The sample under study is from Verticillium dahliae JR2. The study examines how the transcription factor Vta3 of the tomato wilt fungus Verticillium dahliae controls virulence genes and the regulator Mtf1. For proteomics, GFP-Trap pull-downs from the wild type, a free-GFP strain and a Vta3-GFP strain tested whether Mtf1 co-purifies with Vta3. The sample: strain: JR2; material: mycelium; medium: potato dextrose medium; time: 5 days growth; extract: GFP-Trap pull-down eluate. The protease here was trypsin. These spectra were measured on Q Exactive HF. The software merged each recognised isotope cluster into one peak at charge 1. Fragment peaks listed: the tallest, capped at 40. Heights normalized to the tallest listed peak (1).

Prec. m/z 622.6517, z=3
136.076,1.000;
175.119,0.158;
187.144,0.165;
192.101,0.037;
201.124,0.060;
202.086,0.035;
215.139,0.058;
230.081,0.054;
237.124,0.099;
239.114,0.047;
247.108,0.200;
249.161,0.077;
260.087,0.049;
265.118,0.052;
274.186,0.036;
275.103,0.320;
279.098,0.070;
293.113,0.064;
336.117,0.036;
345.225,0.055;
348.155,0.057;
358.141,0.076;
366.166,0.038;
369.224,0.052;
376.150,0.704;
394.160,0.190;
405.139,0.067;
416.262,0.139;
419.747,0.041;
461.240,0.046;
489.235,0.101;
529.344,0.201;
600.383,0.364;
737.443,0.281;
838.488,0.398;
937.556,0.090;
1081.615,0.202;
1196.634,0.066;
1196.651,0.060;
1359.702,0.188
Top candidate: (ac)-SYTLYDGSVTHALAAVR
Confidence in the match: 0.99
Molecular formula: C83H128N22O27; Error: +0.7 ppm; Intensity explained: 87%; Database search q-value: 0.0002; Source protein: DUF1993 domain-containing protein (BJF96_g6970, A0A2J8BYC1); Residues whose order the peaks leave open: S1-Y2, G7-S8
Explained peaks:
- y1, 175.119
- y2, 274.186
- y3, 345.225
- y4, 416.262
- y5, 529.344
- y6, 600.383
- y7, 737.443
- y7++, 369.224
- y8, 838.488
- y8++, 419.747
- y9, 937.556
- y11, 1081.615
- y12, 1196.634
- y13, 1359.702
- b2, 293.113
- b3, 394.160
- b2-H2O, 275.103
- b3-H2O, 376.150
- b4-H2O, 489.235
- a2, 265.118
- a3, 366.166
- internal TL-CO, 187.144
- internal VT, 201.124
- internal TL, 215.139
- internal TH, 239.114
- internal DGS, 260.087
- internal YD, 279.098
- internal YDG, 336.117
- Imm-Y, 136.076